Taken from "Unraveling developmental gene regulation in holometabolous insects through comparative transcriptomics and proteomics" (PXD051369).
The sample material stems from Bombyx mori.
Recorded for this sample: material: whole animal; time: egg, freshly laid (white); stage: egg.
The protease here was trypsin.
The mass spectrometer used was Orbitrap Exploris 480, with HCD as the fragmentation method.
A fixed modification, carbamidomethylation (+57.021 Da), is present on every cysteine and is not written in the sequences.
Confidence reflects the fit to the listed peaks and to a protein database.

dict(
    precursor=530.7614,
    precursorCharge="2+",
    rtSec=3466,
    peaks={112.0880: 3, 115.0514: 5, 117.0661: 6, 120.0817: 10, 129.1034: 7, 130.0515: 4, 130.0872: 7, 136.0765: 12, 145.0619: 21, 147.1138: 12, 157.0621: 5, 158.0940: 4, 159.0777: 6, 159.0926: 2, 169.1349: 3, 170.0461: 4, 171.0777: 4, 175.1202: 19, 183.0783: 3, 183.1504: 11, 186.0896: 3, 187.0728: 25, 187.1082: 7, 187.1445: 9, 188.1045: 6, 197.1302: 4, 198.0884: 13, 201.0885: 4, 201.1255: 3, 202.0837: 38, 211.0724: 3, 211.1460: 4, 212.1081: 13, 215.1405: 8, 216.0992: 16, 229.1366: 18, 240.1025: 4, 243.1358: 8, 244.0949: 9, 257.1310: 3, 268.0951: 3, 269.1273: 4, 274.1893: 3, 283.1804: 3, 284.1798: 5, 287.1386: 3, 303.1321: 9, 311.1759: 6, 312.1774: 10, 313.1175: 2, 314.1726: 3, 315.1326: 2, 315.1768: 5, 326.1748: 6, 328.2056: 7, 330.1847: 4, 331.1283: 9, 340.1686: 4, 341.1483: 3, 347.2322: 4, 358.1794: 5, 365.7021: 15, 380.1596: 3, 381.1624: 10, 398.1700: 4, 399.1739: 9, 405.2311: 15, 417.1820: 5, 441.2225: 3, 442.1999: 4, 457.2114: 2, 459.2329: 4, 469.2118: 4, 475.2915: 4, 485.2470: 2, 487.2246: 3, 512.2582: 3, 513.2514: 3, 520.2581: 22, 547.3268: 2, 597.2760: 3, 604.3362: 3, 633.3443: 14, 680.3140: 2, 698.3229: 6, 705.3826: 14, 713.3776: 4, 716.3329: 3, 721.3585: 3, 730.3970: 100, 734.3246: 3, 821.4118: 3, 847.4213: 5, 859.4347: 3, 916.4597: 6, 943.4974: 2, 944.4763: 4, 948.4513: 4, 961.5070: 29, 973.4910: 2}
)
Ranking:
1. SGGEPIDMVR (confidence 0.99)
Theoretical neutral mass: 1059.5019 Da | Precursor mass error: +6.0 ppm | Share of listed intensity explained: 41% | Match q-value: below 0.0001 | Measured neutral mass: 1059.508 Da
Fragment matches: [(175.1202, "y1 +R"), (274.1893, "y2 +V"), (405.2311, "y3 +M"), (520.2581, "y4 +D"), (633.3443, "y5 +I"), (730.3970, "y6 +P"), (365.7021, "y6++"), (859.4347, "y7 +E"), (916.4597, "y8 +G"), (973.4910, "y9 +G"), (145.0619, "b2 +SG"), (202.0837, "b3 +G"), (331.1283, "b4 +E"), (158.0940, "y1-NH3"), (313.1175, "b4-H2O"), (117.0661, "a2"), (303.1321, "a4"), (244.0949, "int(GGE)"), (326.1748, "int(PID)"), (341.1483, "int(GGEP)"), (457.2114, "int(PIDM)"), (459.2329, "int(IDMV)"), (112.0880, "R-NH3 immonium")]